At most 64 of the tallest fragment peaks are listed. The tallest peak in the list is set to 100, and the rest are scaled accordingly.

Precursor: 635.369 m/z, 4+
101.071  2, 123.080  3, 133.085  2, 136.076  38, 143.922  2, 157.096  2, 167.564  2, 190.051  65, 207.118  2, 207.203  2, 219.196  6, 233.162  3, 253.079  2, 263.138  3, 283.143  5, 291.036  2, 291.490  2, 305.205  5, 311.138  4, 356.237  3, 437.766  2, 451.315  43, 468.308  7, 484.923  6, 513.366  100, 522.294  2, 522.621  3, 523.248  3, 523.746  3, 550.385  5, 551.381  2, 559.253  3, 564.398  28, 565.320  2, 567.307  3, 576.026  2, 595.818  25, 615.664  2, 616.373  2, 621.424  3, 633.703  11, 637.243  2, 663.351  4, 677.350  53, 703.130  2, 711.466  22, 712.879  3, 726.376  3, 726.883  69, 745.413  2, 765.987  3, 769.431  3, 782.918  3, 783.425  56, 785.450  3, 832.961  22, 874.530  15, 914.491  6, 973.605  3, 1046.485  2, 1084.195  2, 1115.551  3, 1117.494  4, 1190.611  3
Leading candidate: [iTRAQ8plex]-RDDLESIGYVLVYFLK[iTRAQ8plex] 99%
Modified residues: an iTRAQ 8-plex tag on the N-terminus and an iTRAQ 8-plex tag on K16; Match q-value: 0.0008; Source protein: Casein kinase I (PTTT1_LOCUS18465, A0A8J9X3Z2); Taxon: Phaeodactylum tricornutum; Order taken from the database: R1-I7
Annotated peaks: 136.076 (imm Y), 263.138 (internal YV), 283.143 (internal YF-28), 311.138 (internal YF), 356.237 (y3^2), 437.766 (y4^2), 451.315 (y1), 564.398 (y2), 567.307 (b7^2), 595.818 (b8^2), 677.350 (b9^2), 711.466 (y3), 726.883 (b10^2), 783.425 (b11^2), 832.961 (b12^2), 874.530 (y4), 914.491 (b13^2), 973.605 (y5)

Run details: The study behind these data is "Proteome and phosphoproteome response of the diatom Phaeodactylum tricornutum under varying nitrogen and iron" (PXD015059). Origin (species): Phaeodactylum tricornutum. The sample: material: cells. Digested with trypsin. Spectra from LTQ Orbitrap Velos.